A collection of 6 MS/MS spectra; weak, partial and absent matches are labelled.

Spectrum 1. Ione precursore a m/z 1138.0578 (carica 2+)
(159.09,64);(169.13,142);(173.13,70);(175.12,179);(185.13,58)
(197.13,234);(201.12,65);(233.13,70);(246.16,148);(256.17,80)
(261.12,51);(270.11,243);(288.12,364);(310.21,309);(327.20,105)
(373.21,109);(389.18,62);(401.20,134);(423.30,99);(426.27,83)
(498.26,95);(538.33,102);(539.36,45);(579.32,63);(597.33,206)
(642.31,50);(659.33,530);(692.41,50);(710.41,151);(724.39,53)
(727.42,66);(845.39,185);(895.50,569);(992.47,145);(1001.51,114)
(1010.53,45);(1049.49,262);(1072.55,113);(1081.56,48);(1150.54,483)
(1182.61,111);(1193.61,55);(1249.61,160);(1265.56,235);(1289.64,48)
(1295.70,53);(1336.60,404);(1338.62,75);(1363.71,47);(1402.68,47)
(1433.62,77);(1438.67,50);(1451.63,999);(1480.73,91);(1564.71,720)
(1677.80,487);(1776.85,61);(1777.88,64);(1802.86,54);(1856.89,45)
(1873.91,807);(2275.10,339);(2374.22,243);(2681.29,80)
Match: ATDLPVLIDADTGFGEPMNAAR as its M+1 isotope
Estimated probability: 90%
Modified residues: none | Theoretical neutral mass: 2273.0998 Da
Annotated peaks: y14 = 1451.63; y18 = 1873.91; y15 = 1564.71; y6 = 659.33; y16 = 1677.80; y11 = 1150.54; y13 = 1336.60; b3 = 288.12; int LPV = 310.21; y10 = 1049.49; b3-H2O = 270.11; y12 = 1265.56; int PV = 197.13; b6 = 597.33; y8 = 845.39; y1 = 175.12; b7 = 710.41; y2 = 246.16; y9 = 992.47; int PV-CO = 169.13; b4 = 401.20; a4 = 373.21; int PVLID = 538.33; int LPVL = 423.30; b5 = 498.26; y14-H2O = 1433.62; b6-H2O = 579.32; y17 = 1776.85; y6-NH3 = 642.31; b7-H2O = 692.41; y18-NH3 = 1856.89

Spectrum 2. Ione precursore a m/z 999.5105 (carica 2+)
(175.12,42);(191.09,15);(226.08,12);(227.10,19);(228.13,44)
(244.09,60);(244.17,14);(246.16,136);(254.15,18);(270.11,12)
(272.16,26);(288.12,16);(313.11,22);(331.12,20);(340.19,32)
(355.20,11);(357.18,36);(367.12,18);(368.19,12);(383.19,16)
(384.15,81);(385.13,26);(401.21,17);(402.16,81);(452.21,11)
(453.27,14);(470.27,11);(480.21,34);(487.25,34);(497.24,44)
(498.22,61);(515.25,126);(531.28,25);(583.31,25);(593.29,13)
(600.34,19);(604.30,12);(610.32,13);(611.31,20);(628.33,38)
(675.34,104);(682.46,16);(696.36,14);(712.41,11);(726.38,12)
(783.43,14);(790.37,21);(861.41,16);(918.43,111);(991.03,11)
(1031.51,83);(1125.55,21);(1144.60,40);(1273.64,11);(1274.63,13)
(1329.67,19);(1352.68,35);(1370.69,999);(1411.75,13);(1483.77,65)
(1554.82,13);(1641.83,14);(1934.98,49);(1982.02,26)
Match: INESAIPEILGADATAADAR
Estimated probability: 99%
Modified residues: none | Theoretical neutral mass: 1997.0065 Da | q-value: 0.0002
Annotated peaks: y14 = 1370.69; y2 = 246.16; b5 = 515.25; y10 = 918.43; y7 = 675.34; y11 = 1031.51; int NESA = 402.16; y15 = 1483.77; b5-NH3 = 498.22; int NE = 244.09; b5-H2O = 497.24; b2 = 228.13; y1 = 175.12; y12 = 1144.60; b6 = 628.33; b3 = 357.18; y14-H2O = 1352.68; a5 = 487.25; int IPE = 340.19; int SAI = 272.16; int NES-H2O = 313.11; y8 = 790.37; b6-NH3 = 611.31; int NES = 331.12; int PE = 227.10; a6 = 600.34; int SAI-H2O = 254.15; y9 = 861.41; int ESA = 288.12; y17 = 1641.83; int IPEI = 453.27; b6-H2O = 610.32; y16 = 1554.82; y6 = 604.30; int ESA-H2O = 270.11; int NE-H2O = 226.08; y13 = 1273.64

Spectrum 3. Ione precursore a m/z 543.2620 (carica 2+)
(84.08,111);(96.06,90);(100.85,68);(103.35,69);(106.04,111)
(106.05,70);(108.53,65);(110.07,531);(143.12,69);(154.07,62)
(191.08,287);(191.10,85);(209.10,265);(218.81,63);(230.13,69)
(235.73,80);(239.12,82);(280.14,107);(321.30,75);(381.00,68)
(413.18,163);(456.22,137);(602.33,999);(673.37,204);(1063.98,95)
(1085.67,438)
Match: AAHAVANEM(ox)R
Estimated probability: 60%
Annotated peaks: imm. H = 110.07; b3 = 280.14

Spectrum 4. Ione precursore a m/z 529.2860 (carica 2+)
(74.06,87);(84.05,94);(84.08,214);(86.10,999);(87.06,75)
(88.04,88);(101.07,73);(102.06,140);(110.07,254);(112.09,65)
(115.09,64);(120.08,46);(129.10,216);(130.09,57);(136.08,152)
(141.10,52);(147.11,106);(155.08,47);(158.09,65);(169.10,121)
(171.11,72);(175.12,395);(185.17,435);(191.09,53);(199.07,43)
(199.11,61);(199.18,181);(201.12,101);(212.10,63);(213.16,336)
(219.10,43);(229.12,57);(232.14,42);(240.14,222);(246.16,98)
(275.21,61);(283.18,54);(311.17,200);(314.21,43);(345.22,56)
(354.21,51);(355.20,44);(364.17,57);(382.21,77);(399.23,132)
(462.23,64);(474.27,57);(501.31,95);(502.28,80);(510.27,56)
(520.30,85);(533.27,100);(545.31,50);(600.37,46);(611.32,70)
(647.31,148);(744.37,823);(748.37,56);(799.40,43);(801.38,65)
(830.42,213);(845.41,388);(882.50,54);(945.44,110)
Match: LVTPNASEAR
Estimated probability: 99%
Modified residues: none | Theoretical neutral mass: 1056.5564 Da | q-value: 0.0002
Annotated peaks: imm. L/I = 86.10; y7 = 744.37; a2 = 185.17; y1 = 175.12; y8 = 845.41; b2 = 213.16; y6 = 647.31; imm. E = 102.06; int VT = 201.12; y5 = 533.27; y2 = 246.16; imm. E-H2O = 84.05; imm. T = 74.06; imm. N = 87.06; int TP-CO = 171.11; y1-NH3 = 158.09; imm. R-NH3 = 112.09; y4 = 462.23; int PN = 212.10; int TP = 199.11; y7-NH3++ = 364.17; b3 = 314.21

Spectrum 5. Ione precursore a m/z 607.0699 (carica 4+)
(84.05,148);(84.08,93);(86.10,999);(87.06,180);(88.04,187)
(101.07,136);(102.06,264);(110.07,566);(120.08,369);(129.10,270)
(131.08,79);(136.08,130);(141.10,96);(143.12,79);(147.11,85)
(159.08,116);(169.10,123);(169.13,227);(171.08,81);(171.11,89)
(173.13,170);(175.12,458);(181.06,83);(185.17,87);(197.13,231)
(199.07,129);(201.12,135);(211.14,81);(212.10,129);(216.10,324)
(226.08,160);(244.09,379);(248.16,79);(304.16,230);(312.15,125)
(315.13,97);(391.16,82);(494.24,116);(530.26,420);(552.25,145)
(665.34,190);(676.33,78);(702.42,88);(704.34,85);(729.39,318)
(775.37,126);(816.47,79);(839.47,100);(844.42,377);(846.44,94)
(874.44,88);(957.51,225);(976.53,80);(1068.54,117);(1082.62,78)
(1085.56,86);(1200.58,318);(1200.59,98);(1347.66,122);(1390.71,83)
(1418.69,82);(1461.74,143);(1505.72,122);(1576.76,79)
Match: HQGASAIVTVAGELDHHTAELLR
Estimated probability: 90%
Modified residues: none | Theoretical neutral mass: 2424.2510 Da | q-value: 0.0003
Annotated peaks: imm. L/I = 86.10; imm. H = 110.07; y1 = 175.12; int GAS = 216.10; imm. E = 102.06; b7 = 665.34; imm. D = 88.04; imm. E-H2O = 84.05; b6 = 552.25; y13 = 1461.74; imm. Q = 101.07; y7 = 839.47; y6 = 702.42; y12 = 1390.71; y8 = 976.53

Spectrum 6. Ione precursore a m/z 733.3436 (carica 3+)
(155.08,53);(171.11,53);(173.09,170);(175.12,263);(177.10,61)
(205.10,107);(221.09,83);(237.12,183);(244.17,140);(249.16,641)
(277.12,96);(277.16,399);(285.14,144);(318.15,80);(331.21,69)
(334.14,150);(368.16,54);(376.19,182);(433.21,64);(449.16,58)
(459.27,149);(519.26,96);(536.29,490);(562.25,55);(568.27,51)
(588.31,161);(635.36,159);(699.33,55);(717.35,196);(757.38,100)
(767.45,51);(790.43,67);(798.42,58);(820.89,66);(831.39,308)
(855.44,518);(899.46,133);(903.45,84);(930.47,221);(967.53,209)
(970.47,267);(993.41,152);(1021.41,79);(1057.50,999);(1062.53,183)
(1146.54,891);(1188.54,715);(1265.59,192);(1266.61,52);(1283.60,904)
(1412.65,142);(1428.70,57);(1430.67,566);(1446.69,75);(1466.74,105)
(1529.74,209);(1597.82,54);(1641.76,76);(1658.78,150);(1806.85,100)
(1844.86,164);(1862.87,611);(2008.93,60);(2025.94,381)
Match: ATYGFEVFHSEVNEEQGVR
Estimated probability: 99%
Modified residues: none | Theoretical neutral mass: 2197.0076 Da | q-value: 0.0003
Annotated peaks: y11 = 1283.60; y10 = 1146.54; y16 = 1862.87; y12 = 1430.67; y17 = 2025.94; y7 = 831.39; y1 = 175.12; y8 = 930.47; y13 = 1529.74; y11-H2O = 1265.59; int FEV = 376.19; b2 = 173.09; y16-H2O = 1844.86; y5 = 588.31; y14 = 1658.78; int GFE = 334.14; y4 = 459.27; int FH = 285.14; y12-H2O = 1412.65; int GF = 205.10; int FE = 277.12; int YG = 221.09; b3-H2O = 318.15; y14-NH3 = 1641.76; y3 = 331.21; y14-H2O++ = 820.89; int GFEV = 433.21; int GF-CO = 177.10; y17-NH3 = 2008.93; int YGF = 368.16; b2-H2O = 155.08

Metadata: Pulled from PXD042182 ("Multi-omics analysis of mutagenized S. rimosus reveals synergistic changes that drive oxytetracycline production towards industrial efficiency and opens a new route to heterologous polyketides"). Origin (species): Streptomyces rimosus subsp. rimosus. Proteins were cut into peptides with trypsin. Measured on Q Exactive HF. Note that fragments of known charge are reported as if singly charged.